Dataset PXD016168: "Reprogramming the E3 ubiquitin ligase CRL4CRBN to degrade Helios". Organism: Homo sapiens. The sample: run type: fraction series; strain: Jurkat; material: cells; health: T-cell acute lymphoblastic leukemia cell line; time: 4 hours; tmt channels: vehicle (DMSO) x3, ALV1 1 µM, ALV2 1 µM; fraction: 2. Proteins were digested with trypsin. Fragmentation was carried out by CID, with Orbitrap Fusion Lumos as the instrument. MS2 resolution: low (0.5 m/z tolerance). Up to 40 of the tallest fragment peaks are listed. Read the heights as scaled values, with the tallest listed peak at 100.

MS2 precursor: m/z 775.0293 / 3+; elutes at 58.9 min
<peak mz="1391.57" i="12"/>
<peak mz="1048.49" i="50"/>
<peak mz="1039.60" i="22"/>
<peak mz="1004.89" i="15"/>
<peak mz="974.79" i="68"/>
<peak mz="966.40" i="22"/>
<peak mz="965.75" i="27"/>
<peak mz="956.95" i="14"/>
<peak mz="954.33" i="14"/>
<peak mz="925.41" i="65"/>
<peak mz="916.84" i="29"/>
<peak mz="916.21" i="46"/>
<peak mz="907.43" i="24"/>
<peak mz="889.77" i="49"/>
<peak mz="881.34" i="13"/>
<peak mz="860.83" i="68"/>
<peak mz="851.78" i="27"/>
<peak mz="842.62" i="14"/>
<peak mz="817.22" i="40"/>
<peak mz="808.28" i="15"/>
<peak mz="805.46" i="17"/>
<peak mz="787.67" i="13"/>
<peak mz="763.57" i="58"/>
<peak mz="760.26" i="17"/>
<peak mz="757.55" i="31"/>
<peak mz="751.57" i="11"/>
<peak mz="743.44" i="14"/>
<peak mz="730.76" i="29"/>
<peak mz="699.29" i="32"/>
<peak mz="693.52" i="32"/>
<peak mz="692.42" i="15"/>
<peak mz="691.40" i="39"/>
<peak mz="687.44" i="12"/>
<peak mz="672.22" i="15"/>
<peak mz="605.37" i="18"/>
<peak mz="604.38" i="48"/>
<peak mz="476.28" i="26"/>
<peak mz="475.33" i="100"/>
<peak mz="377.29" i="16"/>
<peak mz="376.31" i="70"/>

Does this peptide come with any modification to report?
Yes. On the peptide: carbamidomethylation on C8 and a TMT 6/10/11-plex tag on K18.

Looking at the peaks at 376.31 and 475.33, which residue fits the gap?
Observed difference: 99.02. Matching residue: valine (V). Residue mass: 99.07.

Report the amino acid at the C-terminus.
The residue is lysine (K).

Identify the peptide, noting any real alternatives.
DISTEGFC(cam)HLDDQNSEVK(tmt), probability 0.99

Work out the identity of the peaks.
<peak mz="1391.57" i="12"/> unknown
<peak mz="1048.49" i="50"/> y7
<peak mz="1039.60" i="22"/> unknown
<peak mz="1004.89" i="15"/> y15 2+
<peak mz="974.79" i="68"/> b17 2+
<peak mz="966.40" i="22"/> unknown
<peak mz="965.75" i="27"/> unknown
<peak mz="956.95" i="14"/> unknown
<peak mz="954.33" i="14"/> y14 2+
<peak mz="925.41" i="65"/> unknown
<peak mz="916.84" i="29"/> unknown
<peak mz="916.21" i="46"/> unknown
<peak mz="907.43" i="24"/> unknown
<peak mz="889.77" i="49"/> y13 2+
<peak mz="881.34" i="13"/> unknown
<peak mz="860.83" i="68"/> y12 2+ or b15 2+
<peak mz="851.78" i="27"/> unknown
<peak mz="842.62" i="14"/> unknown
<peak mz="817.22" i="40"/> b14 2+
<peak mz="808.28" i="15"/> b14-NH3 2+ or b14-H2O 2+
<peak mz="805.46" i="17"/> y5
<peak mz="787.67" i="13"/> y11 2+
<peak mz="763.57" i="58"/> unknown
<peak mz="760.26" i="17"/> b13 2+
<peak mz="757.55" i="31"/> unknown
<peak mz="751.57" i="11"/> unknown
<peak mz="743.44" i="14"/> unknown
<peak mz="730.76" i="29"/> unknown
<peak mz="699.29" i="32"/> y16 3+
<peak mz="693.52" i="32"/> unknown
<peak mz="692.42" i="15"/> y4 isotope
<peak mz="691.40" i="39"/> y4
<peak mz="687.44" i="12"/> unknown
<peak mz="672.22" i="15"/> unknown
<peak mz="605.37" i="18"/> y3 isotope
<peak mz="604.38" i="48"/> y3
<peak mz="476.28" i="26"/> y2 isotope
<peak mz="475.33" i="100"/> y2
<peak mz="377.29" i="16"/> y1 isotope
<peak mz="376.31" i="70"/> y1

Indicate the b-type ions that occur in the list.
b13, b14 and b17.

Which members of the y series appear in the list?
y1, y2, y3, y4, y5, y7, y11, y13, y14, y15 and y16.

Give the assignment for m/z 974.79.
m/z: 974.79 | Ion: b17 2+ | Description: the first 17 residues (DISTEGFCHLDDQNSEV), charge 2+

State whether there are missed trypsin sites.
There are none.